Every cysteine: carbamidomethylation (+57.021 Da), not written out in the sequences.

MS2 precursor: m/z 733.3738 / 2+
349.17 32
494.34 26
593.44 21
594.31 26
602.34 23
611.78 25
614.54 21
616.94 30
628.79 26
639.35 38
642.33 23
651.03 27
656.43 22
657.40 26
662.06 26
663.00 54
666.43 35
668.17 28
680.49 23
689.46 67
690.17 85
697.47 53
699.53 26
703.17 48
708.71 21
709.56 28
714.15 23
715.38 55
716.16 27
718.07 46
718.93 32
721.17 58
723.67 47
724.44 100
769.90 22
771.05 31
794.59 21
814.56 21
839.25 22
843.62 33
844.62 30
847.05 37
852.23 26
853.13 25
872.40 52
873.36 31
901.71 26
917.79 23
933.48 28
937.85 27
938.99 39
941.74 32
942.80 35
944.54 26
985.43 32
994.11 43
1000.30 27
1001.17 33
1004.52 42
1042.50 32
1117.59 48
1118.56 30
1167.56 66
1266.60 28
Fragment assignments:
m/z 349.17: y3 +CGL
m/z 1167.56: y11
m/z 1266.60: y12 +V
m/z 933.48: b9
m/z 1004.52: b10 +A
m/z 1117.59: b11 +L
m/z 724.44: prec-H2O^2
m/z 1118.56: b11 iso1
Sequences that fit:
1. AKVPSSYAEALCGL: 99%
Modified residues: only the fixed ones | Chemical formula: C64H104N16O21S | Precursor mass error: +3.3 ppm | Explained intensity: 17% | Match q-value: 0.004 | From protein: IgGFc-binding protein (FCGBP, Q9Y6R7) | Protein positions: 989-1002 | Cleavage: one end was not made by the enzyme

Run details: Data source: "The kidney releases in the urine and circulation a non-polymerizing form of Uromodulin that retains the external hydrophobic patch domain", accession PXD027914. The biological material was derived from Homo sapiens. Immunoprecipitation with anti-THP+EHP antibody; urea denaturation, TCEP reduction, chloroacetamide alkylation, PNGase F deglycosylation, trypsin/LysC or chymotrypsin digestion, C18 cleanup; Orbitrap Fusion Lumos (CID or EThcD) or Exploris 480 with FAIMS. Sample details: method: Orbitrap Fusion Lumos, chymotrypsin digest, CID. Proteins were digested with chymotrypsin. The peptide ions were fragmented by CID. The fragment scans are low resolution (about ±0.5 m/z).